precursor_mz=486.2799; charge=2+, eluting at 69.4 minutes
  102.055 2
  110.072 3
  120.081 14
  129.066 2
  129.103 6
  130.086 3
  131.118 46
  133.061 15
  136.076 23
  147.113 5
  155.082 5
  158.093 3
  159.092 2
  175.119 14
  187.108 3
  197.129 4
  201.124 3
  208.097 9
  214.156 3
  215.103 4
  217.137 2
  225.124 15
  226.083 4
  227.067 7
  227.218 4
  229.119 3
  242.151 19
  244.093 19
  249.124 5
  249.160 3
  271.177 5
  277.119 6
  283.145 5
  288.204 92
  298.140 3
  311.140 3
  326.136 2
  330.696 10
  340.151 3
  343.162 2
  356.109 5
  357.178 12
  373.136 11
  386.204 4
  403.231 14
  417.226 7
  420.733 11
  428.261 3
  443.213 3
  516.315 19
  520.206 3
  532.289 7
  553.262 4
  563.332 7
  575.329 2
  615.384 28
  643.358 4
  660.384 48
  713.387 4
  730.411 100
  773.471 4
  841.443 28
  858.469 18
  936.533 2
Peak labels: y1 at 175.119; y2 at 288.204; y3 at 403.231; y4 at 516.315; y5 at 615.384; y6 at 730.411; y7 at 858.469; b2 at 242.151; b3 at 357.178; y1-NH3 at 158.093; y2-NH3 at 271.177; y3-NH3 at 386.204; y6-NH3 at 713.387; y7-NH3 at 841.443; y7-H2O++ at 420.733; b2-NH3 at 225.124; b3-NH3 at 340.151; a2 at 214.156; internal-DV-CO at 187.108; internal-ID-CO at 201.124; internal-DV at 215.103; internal-ID at 229.119; internal-QD at 244.093; internal-QDV at 343.162; internal-DVID at 443.213
Potential peptides:
- LQDVIDLR, probability 0.50
- LQDVLDLR, probability 0.50
The I/L forms fit the peaks equally well.
Precursor neutral mass: 970.545 Da

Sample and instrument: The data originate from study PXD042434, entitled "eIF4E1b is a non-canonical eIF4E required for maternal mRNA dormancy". organism=Danio rerio. Proteins were subjected to digestion with trypsin. Ion dissociation was performed by HCD.